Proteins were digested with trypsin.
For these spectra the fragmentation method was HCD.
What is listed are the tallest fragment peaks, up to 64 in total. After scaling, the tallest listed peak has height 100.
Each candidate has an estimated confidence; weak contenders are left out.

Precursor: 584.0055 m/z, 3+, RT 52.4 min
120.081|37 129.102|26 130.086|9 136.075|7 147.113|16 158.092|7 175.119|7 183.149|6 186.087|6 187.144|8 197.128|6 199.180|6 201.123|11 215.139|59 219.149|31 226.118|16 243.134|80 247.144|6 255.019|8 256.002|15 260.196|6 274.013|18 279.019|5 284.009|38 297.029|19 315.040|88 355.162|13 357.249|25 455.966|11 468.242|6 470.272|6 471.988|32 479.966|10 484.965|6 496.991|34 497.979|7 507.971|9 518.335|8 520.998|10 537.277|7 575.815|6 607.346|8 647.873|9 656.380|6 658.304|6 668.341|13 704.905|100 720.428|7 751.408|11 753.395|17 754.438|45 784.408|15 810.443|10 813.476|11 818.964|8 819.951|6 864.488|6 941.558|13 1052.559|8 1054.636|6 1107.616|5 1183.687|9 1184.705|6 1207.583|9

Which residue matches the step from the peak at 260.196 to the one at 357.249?
The separation is 97.053, consistent with proline (P) at residue mass 97.053.

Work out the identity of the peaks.
147.113 = y1, 260.196 = y2, 357.249 = y3, 813.476 = y7, 941.558 = y8, 1183.687 = y10, 656.380 = y11^2, 704.905 = y12^2, 470.272 = y12^3, 754.438 = y13^2, 818.964 = y14^2, 243.134 = b2, 1052.559 = b9, 129.102 = y1-18, 130.086 = y1-17, 810.443 = y14-17^2, 215.139 = a2, 355.162 = PQE internal, 468.242 = PQEI internal

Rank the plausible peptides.
LEVPQEIKDVIEPIK
Estimated confidence: secure
Runners-up: nothing close